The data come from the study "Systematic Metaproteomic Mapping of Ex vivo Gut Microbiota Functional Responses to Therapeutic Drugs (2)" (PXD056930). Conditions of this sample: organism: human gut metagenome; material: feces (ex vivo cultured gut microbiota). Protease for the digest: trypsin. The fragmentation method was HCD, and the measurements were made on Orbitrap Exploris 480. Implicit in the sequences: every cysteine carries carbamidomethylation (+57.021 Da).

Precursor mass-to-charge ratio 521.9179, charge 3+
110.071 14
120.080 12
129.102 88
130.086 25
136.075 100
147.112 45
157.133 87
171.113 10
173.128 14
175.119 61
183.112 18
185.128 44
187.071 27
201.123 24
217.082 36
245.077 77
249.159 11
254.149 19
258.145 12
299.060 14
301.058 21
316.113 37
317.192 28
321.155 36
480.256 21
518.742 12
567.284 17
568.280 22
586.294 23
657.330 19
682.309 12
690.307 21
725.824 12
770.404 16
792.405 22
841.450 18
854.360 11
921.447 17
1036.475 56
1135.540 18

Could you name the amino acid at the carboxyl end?
Lysine [K].

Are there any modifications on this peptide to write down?
No modification to report.

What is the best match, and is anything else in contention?
LADEVDESTKEAEK
How sure: 0.99

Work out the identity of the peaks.
m/z 147.11: y1 +K
m/z 792.41: y7
m/z 921.45: y8 +E
m/z 1036.48: y9 +D
m/z 518.74: y9++
m/z 1135.54: y10 +V
m/z 568.28: y10++
m/z 690.31: y12++ +DE
m/z 725.82: y13++ +A
m/z 185.13: b2 +LA
m/z 129.10: y1-H2O
m/z 130.09: y1-NH3
m/z 258.15: y2-H2O
m/z 157.13: a2
m/z 316.11: int(ADE)

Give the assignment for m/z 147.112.
mz=147.112; ion=y1; description=the last residue (K), charge 1+

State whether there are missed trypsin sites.
1 altogether: after K10.

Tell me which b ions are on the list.
b2.